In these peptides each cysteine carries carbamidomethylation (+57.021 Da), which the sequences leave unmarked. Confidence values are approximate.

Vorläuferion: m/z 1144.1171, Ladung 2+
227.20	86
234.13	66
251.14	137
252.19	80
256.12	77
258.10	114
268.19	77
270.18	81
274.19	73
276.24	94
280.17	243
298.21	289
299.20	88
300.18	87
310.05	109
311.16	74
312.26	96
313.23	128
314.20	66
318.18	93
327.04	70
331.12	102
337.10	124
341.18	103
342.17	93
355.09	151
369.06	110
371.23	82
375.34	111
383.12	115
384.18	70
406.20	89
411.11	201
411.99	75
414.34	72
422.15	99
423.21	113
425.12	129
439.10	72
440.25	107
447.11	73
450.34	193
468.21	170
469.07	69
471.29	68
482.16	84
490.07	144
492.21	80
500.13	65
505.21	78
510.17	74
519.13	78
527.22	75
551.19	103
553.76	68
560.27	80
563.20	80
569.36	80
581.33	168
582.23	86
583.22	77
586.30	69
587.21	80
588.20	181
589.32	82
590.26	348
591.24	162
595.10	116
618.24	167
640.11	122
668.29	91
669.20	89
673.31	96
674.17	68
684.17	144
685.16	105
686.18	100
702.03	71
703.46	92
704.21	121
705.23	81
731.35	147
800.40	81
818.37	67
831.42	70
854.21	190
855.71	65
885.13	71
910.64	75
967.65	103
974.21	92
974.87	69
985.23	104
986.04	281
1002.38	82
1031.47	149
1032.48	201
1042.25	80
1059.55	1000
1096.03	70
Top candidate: VAPSILSADFAALGNEIKDVEK
Confidence: 99%
Mods: none
Elemental formula: C102H167N25O34
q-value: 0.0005
Residues whose order the peaks leave open: V1-A2, A8-L13, G14-E16, D19-K22
Interpreted peaks: y4 490.07, y5 618.24, y6 731.35, y9 1031.47, y20(2+) 1059.55, b3 268.19, b4 355.09, b5 468.21, b6 581.33, b7 668.29, y2-H2O 258.10, b4-H2O 337.10, b6-H2O 563.20, a4 327.04, a5 440.25, b5 13C 469.07, b6 13C 582.23

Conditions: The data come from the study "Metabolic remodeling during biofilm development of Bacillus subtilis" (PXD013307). organism=Bacillus subtilis subsp. subtilis NCIB 3610 = ATCC 6051 = DSM 10. Enzymatic digestion was performed using trypsin. The fragmentation method was HCD. Low-resolution MS/MS; allow 0.5 m/z on fragment masses.